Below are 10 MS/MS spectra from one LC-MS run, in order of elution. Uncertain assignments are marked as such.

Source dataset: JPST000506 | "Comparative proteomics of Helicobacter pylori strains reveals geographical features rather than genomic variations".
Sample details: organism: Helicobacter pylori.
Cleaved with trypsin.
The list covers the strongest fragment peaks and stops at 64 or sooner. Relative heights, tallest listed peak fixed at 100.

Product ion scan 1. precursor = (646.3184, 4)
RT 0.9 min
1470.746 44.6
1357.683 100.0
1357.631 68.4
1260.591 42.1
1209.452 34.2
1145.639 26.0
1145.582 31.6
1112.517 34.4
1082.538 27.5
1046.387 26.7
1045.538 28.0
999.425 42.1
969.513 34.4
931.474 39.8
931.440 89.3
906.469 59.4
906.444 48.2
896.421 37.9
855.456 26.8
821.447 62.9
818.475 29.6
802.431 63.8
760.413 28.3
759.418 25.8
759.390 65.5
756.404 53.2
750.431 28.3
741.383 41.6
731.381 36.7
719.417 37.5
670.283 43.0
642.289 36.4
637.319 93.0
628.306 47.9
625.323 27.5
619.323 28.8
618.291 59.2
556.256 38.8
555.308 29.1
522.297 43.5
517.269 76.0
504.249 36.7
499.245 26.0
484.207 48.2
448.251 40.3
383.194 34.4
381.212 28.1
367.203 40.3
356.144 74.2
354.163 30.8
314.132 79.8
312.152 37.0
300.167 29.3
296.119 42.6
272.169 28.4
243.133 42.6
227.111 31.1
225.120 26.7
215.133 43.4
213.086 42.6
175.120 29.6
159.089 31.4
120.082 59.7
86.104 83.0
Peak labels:
ion	m/z
y3	504.249
y4	618.291
y5	731.381
y6	802.431
y7	931.474
y9	1145.582
y10	1260.591
y11	1357.683
y12	1470.746
b2	243.133
b5	556.256
b8	999.425
b9	1112.517
b2-18	225.120
b3-18	312.152
internal SPE-18	296.119
internal SPE	314.132
internal PEE	356.144
W immonium	159.089
Proposed peptide: ELSPEEQWLLPDTIEAINH[+57.0215]YK [likely] / ELSPEEQWLLPDTIEAINHYK[+57.0215] [unlikely]
Same sequence; the site is what is uncertain.

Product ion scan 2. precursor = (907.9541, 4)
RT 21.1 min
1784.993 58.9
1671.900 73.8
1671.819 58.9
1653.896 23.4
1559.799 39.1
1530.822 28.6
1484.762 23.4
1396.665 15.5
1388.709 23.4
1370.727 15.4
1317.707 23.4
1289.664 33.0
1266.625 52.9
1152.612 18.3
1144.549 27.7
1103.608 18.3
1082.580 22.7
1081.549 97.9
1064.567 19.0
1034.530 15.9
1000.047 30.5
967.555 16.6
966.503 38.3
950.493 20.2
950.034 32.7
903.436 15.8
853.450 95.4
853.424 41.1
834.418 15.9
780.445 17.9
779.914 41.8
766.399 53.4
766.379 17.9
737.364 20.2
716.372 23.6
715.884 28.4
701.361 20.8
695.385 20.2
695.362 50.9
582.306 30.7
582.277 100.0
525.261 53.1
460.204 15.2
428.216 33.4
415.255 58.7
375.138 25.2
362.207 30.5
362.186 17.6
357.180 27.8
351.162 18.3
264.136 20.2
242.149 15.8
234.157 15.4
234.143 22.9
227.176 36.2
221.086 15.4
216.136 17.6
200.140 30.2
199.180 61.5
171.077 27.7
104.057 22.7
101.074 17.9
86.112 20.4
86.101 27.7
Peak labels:
ion	m/z
y13^2+	716.372
y14	1559.799
b2	216.136
b10	1144.549
Proposed peptide: SKDIDTLYAHSGVQGRDLLQTLLIDSHN[+0.9840]AGYAR [unlikely] / SKDIDTLYAHSGVQGRDLLQTLLIDSHNAGYAR isolated at M+1 [unlikely] / SKDIDTLYAHSGVQ[+0.9840]GRDLLQTLLIDSHNAGYAR [unlikely] / SKDIDTLYAHSGVQGRDLLQ[+0.9840]TLLIDSHNAGYAR [unlikely]
A deamidated peptide is hard to tell from a heavier isotope of the unmodified one.

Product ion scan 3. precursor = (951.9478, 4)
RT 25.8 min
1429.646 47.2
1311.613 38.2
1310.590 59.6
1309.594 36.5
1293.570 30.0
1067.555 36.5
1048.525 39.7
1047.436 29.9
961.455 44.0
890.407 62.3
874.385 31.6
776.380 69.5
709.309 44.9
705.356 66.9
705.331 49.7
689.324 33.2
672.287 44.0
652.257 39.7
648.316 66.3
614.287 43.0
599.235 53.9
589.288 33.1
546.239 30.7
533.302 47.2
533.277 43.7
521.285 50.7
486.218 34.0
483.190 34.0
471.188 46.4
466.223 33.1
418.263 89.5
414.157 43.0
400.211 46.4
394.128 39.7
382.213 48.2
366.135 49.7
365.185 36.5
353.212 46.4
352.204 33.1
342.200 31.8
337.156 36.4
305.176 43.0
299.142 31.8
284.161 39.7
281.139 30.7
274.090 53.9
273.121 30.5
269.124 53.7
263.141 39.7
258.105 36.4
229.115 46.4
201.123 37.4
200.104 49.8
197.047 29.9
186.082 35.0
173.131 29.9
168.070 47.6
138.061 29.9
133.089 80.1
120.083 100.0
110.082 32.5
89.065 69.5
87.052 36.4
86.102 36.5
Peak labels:
ion	m/z
y3	305.176
y4	418.263
y5	533.302
y6	648.316
y7	705.331
y8	776.380
y9	890.407
y10	961.455
y13	1309.594
b2	200.104
y2-17	201.123
b3-18	269.124
internal DAA	258.105
F immonium	120.083
Proposed peptide: QASVTM[+15.9949]GPSGNGGAAGAFLDAALAQHVFNSANAGN[+0.9840]DLSAK [possible]

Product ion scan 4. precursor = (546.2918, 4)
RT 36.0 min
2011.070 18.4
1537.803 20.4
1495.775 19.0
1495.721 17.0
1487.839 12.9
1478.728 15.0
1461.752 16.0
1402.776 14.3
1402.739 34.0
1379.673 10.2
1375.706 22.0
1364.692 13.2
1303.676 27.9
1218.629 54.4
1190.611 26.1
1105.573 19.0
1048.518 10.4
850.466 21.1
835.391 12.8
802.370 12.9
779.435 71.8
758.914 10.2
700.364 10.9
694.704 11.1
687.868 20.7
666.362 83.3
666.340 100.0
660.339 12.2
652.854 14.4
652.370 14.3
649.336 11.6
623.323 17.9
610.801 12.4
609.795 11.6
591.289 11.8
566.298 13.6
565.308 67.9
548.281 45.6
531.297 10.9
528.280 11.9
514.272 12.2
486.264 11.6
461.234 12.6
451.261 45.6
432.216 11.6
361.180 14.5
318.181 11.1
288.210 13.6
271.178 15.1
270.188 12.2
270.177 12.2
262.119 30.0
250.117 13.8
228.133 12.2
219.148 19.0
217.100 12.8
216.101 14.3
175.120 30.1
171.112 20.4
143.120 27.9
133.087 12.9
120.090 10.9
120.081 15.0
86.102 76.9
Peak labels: no ion series assigned
Proposed peptide: unidentified

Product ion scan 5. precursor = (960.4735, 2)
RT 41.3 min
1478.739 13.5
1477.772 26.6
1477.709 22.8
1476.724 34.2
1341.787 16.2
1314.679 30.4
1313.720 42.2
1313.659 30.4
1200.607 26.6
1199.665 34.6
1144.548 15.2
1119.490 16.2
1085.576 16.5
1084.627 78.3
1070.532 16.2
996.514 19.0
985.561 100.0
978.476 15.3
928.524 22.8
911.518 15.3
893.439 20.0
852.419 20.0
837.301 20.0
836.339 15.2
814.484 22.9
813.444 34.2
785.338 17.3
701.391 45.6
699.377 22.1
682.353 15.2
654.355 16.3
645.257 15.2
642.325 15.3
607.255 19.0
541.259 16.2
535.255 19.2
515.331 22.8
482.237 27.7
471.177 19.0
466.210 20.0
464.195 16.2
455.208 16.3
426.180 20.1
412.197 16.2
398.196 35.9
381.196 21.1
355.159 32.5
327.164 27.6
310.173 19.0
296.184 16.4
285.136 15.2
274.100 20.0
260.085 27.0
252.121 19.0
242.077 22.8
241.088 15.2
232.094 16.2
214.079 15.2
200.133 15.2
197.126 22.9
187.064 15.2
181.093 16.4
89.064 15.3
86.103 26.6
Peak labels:
ion	m/z
y4	515.331
y6	814.484
y7	928.524
y8	985.561
y9	1084.627
y10	1199.665
y11	1313.720
b3	260.085
b8	836.339
y7-17	911.518
b3-18	242.077
b4-18	355.159
a3	232.094
Proposed peptide: N[+0.9840]GSIAYNDVGNLWNIIR [probable]
Explained intensity: 30%

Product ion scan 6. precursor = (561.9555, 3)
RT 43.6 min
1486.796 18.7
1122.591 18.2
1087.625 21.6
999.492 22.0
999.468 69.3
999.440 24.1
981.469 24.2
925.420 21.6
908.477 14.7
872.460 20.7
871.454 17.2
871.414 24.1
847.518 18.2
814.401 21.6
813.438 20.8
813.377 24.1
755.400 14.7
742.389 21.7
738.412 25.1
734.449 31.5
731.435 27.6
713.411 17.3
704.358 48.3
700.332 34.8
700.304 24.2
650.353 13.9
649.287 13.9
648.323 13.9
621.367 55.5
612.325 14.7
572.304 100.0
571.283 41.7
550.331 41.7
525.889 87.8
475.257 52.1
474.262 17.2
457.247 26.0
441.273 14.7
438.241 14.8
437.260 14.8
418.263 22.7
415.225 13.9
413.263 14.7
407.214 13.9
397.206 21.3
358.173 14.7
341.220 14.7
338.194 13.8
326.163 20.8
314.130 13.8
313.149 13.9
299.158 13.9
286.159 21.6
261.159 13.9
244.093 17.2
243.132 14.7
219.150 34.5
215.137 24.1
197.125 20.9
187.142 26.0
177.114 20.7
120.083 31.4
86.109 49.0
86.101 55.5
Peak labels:
ion	m/z
y3	457.247
y4	571.283
y5	700.332
y6^2+	407.214
y8	999.468
b4	475.257
b5	572.304
b8	871.454
y7-17	925.420
y8-18	981.469
a2	219.150
internal PLGE	397.206
F immonium	120.083
Proposed peptide: VFLDPLGEIQ[+0.9840]NFYK [probable] / VFLDPLGEIQN[+0.9840]FYK [unlikely]
Same sequence; the site is what is uncertain.
Explained intensity: 29%

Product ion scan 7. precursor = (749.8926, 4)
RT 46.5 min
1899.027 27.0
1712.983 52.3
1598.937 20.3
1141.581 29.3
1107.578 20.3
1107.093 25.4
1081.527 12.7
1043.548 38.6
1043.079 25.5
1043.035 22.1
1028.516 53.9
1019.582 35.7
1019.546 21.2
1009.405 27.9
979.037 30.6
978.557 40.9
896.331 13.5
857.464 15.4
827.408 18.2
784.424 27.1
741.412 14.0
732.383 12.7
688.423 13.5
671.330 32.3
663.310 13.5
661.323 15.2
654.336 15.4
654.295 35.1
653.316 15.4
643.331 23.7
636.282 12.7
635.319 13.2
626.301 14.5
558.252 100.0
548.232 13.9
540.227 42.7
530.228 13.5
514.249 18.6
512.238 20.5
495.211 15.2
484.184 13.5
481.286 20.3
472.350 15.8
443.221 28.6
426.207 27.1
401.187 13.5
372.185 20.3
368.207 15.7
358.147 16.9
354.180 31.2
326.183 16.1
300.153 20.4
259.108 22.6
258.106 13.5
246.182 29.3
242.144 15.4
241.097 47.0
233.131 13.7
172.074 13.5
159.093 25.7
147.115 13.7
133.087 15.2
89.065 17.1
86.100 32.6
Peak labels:
ion	m/z
y1	147.115
y2	246.182
y4	472.350
y6	688.423
y9	1019.582
y14	1598.937
y15	1712.983
y16	1899.027
y17^2+	978.557
y18^2+	1043.079
y19^2+	1107.093
b2	172.074
b3	259.108
b4	372.185
b5	443.221
b6	558.252
b7	671.330
b8	784.424
b3-18	241.097
b4-18	354.180
b7-18	653.316
b11-17	1081.527
internal PNR	368.207
internal PNRI	481.286
internal PYASEL	661.323
internal PNRIPY	741.412
W immonium	159.093
Proposed peptide: [+57.0215]-GGSIADIIQEGWNVPNRIPYASELLVK [likely]

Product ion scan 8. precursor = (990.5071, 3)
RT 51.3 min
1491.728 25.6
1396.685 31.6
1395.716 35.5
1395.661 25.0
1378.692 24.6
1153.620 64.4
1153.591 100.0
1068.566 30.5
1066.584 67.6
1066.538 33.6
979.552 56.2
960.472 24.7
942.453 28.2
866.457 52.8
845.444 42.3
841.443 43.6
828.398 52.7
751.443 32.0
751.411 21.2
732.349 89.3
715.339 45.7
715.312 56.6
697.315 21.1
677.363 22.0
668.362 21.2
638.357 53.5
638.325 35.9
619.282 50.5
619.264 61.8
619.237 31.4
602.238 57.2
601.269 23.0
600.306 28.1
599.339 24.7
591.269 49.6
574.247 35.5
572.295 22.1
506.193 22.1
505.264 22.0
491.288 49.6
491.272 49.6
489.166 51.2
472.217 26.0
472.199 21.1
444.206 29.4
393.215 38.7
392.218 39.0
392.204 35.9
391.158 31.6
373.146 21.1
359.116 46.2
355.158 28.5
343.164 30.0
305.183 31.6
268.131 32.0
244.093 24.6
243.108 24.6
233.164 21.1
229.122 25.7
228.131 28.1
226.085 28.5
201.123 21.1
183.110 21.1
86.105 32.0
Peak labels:
ion	m/z
y3	305.183
y4	392.218
y5	491.288
y6	638.357
y7	751.443
y8	866.457
y9	979.552
y10	1066.584
y11	1153.620
y13	1395.716
y20^2+	1068.566
y13-17	1378.692
internal DNEF	506.193
Proposed peptide: VDNEFIINPDTSLLNQSSLDLFVSGTK isolated at M+3 [likely] / VDN[+0.9840]EFIINPDTSLLNQSSLDLFVSGTK isolated at M+2 [unlikely]
A deamidated peptide is hard to tell from a heavier isotope of the unmodified one.

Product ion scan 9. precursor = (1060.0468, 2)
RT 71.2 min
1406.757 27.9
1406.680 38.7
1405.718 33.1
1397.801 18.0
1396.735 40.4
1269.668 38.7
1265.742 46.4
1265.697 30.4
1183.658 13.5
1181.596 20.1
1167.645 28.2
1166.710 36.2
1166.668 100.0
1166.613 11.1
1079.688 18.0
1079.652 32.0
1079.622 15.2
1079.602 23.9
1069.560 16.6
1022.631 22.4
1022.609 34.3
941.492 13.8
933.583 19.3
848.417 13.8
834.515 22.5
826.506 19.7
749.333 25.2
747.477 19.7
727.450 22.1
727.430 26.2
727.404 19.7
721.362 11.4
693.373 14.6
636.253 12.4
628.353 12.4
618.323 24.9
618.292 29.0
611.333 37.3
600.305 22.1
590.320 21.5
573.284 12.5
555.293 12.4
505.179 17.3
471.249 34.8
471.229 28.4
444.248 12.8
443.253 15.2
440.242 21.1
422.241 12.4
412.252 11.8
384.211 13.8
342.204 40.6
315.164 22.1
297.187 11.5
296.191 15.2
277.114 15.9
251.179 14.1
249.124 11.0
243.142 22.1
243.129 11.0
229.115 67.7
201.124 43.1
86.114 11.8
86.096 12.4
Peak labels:
ion	m/z
y12	1405.718
b6	600.305
L/I immonium	86.096
Proposed peptide: GIDSNLIHSLQSISLSMFR isolated at M+1 [possible] / AC[+57.0215]LKRLNAGIEIEAFEER [unlikely]
Another sequence also explains some of the peaks.

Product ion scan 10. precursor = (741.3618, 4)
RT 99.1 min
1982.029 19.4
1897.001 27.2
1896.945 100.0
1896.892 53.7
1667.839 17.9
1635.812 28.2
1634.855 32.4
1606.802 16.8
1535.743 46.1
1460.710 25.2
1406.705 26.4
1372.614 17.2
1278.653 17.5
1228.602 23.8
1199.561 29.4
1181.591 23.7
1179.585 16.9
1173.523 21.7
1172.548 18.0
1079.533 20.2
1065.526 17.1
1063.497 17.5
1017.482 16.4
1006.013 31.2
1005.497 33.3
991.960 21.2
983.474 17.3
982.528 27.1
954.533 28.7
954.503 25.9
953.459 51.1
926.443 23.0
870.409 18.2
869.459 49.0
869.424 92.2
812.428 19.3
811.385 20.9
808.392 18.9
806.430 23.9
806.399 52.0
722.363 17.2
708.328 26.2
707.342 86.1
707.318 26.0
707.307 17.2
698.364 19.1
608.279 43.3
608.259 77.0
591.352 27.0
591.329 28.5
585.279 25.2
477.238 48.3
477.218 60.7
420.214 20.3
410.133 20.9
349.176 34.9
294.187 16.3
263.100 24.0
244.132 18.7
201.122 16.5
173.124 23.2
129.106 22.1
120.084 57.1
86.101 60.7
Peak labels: no ion series assigned
Proposed peptide: no reliable match